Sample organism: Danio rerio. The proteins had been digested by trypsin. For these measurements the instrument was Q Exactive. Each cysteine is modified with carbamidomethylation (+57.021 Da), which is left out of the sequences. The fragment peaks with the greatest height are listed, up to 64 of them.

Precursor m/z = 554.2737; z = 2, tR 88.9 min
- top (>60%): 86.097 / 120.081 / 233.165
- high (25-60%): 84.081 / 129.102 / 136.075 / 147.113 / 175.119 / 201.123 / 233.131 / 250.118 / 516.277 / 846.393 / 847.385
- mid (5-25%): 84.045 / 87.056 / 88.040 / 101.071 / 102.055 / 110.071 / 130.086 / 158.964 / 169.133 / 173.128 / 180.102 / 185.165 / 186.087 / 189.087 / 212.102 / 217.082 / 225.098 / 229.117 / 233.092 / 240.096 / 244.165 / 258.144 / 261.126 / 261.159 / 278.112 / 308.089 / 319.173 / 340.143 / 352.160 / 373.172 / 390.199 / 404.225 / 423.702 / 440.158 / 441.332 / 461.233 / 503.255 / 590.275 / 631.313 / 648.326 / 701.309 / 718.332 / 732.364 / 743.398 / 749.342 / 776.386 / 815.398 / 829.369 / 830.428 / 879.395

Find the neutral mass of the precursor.
Applying (m/z − 1.00728) × 2 yields 1106.533 Da.

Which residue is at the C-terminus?
Lysine (K).

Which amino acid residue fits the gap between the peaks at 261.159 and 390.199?
The distance between the peaks is 129.040, which fits the residue mass of glutamate (E), 129.043.

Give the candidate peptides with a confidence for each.
FIEQEANEK
Match confidence: fairly confident
Other possibilities: n/a

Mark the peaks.
147.11  y1
461.23  y4
590.28  y5
847.39  y7
261.16  b2
390.20  b3
718.33  b6
129.10  y1-H2O
130.09  y1-NH3
258.14  y2-H2O
373.17  y3-NH3
829.37  y7-H2O
701.31  b6-NH3
233.17  a2
84.05  imm E-H2O
84.08  imm K-NH3
86.10  imm L/I
87.06  imm N
101.07  imm Q
102.06  imm E
120.08  imm F

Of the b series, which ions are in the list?
b2, b3 and b6.